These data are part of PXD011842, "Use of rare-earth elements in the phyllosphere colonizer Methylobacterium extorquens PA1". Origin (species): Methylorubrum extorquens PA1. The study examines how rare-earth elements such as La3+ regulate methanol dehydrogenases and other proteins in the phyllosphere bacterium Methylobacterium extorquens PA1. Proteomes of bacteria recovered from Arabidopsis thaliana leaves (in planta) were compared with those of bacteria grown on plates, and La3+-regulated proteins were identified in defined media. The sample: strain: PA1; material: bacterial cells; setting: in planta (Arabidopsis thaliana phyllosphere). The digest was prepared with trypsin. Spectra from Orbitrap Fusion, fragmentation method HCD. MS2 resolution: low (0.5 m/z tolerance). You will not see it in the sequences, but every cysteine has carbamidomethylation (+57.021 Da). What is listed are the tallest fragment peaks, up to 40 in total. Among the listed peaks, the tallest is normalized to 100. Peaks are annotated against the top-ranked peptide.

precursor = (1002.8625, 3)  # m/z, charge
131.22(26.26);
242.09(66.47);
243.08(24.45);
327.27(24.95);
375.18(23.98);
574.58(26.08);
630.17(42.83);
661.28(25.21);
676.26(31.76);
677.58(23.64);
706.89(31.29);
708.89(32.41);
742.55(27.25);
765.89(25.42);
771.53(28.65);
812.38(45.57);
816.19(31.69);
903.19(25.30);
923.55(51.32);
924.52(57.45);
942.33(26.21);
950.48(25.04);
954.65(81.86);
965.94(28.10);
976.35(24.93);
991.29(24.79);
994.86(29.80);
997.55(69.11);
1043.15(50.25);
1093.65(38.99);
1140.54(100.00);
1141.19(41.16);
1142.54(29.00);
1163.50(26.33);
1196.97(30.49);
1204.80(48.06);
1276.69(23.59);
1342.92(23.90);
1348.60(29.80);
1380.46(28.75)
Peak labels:
375.18,y3+ +VEK
676.26,y6+ +GPF
903.19,y8+ +VK
574.58,y10++ +ED
1276.69,y11+ +E
942.33,y16++
1140.54,y20++
1204.80,y21++ +E
242.09,b2+ +LQ
924.52,b9+
994.86,b18++
Top candidate: LQATGKEPVVTQYTITEEDVKGPFVEK
Estimated probability: 90%
Modified residues: none; Monoisotopic mass: 3005.5597 Da; Explained intensity: 32%; Backbone bonds with an ion: 11 of 26